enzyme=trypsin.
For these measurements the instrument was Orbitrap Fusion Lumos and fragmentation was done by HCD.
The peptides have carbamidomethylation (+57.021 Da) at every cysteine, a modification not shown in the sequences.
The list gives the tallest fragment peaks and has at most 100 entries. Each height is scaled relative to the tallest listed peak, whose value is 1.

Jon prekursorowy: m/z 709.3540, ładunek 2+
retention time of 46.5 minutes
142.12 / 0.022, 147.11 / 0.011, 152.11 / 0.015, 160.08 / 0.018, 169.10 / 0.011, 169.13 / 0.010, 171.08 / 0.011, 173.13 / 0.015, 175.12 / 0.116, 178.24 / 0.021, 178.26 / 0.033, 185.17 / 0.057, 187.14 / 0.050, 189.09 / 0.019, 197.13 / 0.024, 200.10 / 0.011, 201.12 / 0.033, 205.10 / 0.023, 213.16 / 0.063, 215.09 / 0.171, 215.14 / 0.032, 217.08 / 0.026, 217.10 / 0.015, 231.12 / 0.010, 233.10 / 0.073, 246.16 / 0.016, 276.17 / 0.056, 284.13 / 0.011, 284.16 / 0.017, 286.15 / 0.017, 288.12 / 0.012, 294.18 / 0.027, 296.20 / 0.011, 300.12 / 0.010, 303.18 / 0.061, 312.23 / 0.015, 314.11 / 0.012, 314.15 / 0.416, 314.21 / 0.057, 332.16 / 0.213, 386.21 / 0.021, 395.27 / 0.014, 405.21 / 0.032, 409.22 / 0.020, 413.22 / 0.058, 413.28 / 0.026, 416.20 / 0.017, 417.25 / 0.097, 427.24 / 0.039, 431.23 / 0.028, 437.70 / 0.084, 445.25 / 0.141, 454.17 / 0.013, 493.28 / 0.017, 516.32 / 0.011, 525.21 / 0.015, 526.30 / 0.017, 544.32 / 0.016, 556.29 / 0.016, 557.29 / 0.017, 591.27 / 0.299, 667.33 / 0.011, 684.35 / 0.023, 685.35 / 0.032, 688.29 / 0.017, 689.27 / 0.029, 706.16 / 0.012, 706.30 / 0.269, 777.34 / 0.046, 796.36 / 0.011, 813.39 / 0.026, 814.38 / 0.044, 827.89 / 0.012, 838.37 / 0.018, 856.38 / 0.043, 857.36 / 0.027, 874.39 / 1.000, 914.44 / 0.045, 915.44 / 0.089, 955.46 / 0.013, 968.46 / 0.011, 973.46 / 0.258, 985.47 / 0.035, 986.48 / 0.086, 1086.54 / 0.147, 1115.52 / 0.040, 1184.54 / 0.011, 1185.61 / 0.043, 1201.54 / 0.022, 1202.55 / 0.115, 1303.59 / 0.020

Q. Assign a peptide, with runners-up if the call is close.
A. [Acetyl]-FAAVIPACNEAGR (0.90)

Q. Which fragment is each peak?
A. [(169.10, "internal PA"), (175.12, "y1+"), (185.17, "internal VI-CO"), (213.16, "internal VI"), (286.15, "y3-NH3+"), (303.18, "y3+"), (314.15, "b3-H2O+"), (332.16, "b3+"), (413.22, "b4-H2O+"), (431.23, "b4+"), (437.70, "y8++"), (516.32, "a5+"), (526.30, "b5-H2O+"), (544.32, "b5+"), (688.29, "y6-H2O+"), (689.27, "y6-NH3+"), (706.30, "y6+"), (777.34, "y7+"), (856.38, "y8-H2O+"), (857.36, "y8-NH3+"), (874.39, "y8+"), (968.46, "b9-H2O+"), (986.48, "b9+"), (1086.54, "y10+"), (1115.52, "b10+")]

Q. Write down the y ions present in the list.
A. y1, y3, y6, y7, y8 and y10.

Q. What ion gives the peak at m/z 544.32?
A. m/z 544.32 = b5+; the first 5 residues (FAAVI), charge 1+.

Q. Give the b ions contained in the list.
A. b3, b4, b5, b9 and b10.

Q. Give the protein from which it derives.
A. Glycosyl transferase, family 2 (Moth_0055, Q2RME5), residues 2 to 14 (shared; other genes: 2).